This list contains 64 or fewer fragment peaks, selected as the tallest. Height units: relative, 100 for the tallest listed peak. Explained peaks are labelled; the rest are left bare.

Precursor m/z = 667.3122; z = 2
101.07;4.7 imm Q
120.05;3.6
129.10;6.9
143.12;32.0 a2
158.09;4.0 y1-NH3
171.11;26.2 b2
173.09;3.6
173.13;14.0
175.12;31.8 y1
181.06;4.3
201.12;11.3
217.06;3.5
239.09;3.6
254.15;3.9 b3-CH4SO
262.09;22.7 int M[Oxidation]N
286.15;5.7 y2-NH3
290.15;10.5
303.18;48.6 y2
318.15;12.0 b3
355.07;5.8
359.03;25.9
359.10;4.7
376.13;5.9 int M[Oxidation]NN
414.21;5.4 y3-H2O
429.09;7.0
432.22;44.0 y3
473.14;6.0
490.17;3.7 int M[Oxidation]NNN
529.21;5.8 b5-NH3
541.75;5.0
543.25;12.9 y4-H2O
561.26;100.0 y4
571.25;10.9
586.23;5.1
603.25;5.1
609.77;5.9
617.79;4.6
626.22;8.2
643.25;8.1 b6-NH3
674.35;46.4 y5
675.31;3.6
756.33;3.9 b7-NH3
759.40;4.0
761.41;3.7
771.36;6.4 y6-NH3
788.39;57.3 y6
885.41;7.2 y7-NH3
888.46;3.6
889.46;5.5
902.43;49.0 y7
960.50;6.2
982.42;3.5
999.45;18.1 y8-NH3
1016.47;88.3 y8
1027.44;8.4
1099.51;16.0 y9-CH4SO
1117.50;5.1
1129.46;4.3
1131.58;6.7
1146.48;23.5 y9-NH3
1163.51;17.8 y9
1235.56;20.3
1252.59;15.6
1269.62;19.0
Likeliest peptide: GLM[Oxidation]NNNIEEQR
Conf.: 99%
Modifications: oxidation on M3 | Chemical formula: C52H88N18O21S | Calculated mass: 1332.6092 Da | Mass error: +0.5 ppm | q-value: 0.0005 | Protein match: Dynamin-1-like protein (DNM1L, O00429) | Protein positions: 506-516 | Taxon: Homo sapiens | Measured neutral mass: 1332.610 Da | Specificity: one end was not made by the enzyme | Residues whose order the peaks leave open: G1-L2

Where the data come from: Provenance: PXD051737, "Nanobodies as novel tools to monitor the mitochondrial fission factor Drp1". Sampled organism(s): Homo sapiens. Protease used: trypsin. The experiment used Q Exactive HF as its mass spectrometer. Peaks come from MaxQuant's processed lists, in which most multiply charged fragments are given as 1+.